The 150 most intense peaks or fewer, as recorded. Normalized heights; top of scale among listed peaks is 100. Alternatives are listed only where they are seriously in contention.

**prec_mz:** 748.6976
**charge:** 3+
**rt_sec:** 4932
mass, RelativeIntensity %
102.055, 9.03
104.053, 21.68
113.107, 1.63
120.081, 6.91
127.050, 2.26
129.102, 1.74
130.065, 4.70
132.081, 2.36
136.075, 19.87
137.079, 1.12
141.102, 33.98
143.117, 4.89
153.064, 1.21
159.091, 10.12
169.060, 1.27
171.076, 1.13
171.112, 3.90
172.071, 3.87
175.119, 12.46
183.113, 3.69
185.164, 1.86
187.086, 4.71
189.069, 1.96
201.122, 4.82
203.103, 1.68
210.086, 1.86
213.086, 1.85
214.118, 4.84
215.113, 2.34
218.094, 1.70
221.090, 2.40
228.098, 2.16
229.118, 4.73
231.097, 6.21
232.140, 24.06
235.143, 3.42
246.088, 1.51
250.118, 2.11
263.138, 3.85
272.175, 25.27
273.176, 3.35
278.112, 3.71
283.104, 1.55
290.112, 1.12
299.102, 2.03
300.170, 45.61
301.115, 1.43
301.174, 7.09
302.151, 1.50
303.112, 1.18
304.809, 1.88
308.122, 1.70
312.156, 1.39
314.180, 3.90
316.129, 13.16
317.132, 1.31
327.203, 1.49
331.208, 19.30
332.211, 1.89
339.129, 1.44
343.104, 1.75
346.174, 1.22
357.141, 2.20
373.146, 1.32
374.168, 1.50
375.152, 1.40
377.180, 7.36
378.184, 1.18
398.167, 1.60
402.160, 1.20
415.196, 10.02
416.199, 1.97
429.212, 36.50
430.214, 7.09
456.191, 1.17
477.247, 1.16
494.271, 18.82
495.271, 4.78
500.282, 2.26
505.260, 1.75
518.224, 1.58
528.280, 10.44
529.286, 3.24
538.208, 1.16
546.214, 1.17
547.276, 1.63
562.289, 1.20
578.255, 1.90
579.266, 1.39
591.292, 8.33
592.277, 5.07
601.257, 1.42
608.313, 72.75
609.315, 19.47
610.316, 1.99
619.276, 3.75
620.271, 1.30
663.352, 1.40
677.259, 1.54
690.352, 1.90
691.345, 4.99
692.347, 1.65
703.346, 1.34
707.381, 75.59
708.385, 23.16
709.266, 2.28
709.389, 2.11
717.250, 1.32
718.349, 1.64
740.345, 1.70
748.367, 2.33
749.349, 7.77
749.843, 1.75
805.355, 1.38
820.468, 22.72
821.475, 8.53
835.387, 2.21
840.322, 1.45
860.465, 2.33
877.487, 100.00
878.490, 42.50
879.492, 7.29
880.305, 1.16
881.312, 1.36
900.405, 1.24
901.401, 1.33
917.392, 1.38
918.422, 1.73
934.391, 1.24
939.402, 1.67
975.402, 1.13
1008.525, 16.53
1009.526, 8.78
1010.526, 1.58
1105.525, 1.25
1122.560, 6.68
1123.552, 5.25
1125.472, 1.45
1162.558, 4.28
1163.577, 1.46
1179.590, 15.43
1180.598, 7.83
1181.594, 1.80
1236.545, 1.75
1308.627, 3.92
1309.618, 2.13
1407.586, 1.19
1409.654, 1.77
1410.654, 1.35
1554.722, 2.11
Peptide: IWEVYGSTEGNMGLVNYVGR
Reliability: 0.99
PTMs: none
Monoisotopic mass: 2243.0681 Da
Precursor error: +1.3 ppm
Bonds covered: 16 of 19
Species: Homo sapiens
Neutral mass: 2243.071 Da
Peak annotations: imm E (102.055), imm M (104.053), imm Y (136.075), imm Y isotope (137.079), GL-CO internal (143.117), imm W (159.091), GL internal (171.112), GN internal (172.071), y(1) (175.119), MG internal (189.069), EV-CO internal (201.122), TE-CO internal (203.103), TE-H2O internal (213.086), VN internal (214.118), y(2)-NH3 (215.113), NM-CO internal (218.094), YG internal (221.090), EV internal (229.118), TE internal (231.097), y(2) (232.140), VY-CO internal (235.143), NM internal (246.088), NY-CO internal (250.118), VY internal (263.138), a(2) (272.175), a(2) isotope (273.176), NY internal (278.112), EGN-H2O internal (283.104), YGS-H2O internal (290.112), b(2) (300.170), EGN internal (301.115), b(2) isotope (301.174), MGL internal (302.151), GNM internal (303.112), YGS internal (308.122), y(3)-NH3 (314.180), WE internal (316.129), WE internal isotope (317.132), LVN internal (327.203), y(3) (331.208), y(3) isotope (332.211), GSTE internal (375.152), VNY internal (377.180), VNY internal isotope (378.184), TEGN internal (402.160), WEV internal (415.196), WEV internal isotope (416.199), b(3) (429.212), b(3) isotope (430.214), y(4)-NH3 (477.247), y(4) (494.271), y(4) isotope (495.271), a(4) (500.282), b(4) (528.280), b(4) isotope (529.286), WEVY internal (578.255), y(5)-NH3 (591.292), y(5) (608.313), y(5) isotope (609.315), y(5) 2nd isotope (610.316), a(5) (663.352), y(6)-NH3 (690.352), b(5) (691.345), b(5) isotope (692.347), y(6) (707.381), y(6) isotope (708.385), y(6) 2nd isotope (709.389), y(14)-NH3 2+ (740.345), y(7) (820.468), y(7) isotope (821.475), y(8)-NH3 (860.465), y(8) (877.487), y(8) isotope (878.490), y(8) 2nd isotope (879.492), y(9) (1008.525), y(9) isotope (1009.526), y(9) 2nd isotope (1010.526), y(10) (1122.560), y(11)-NH3 (1162.558), y(11) (1179.590), y(11) isotope (1180.598), y(11) 2nd isotope (1181.594), b(11) (1236.545), y(12) (1308.627), b(13)-NH3 (1407.586)

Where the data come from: This sample is of Homo sapiens origin. Sample details: material: liver tissue; method: LC-MS/MS, Q Exactive HF. The proteins underwent trypsin digestion. Fragmentation technique: HCD.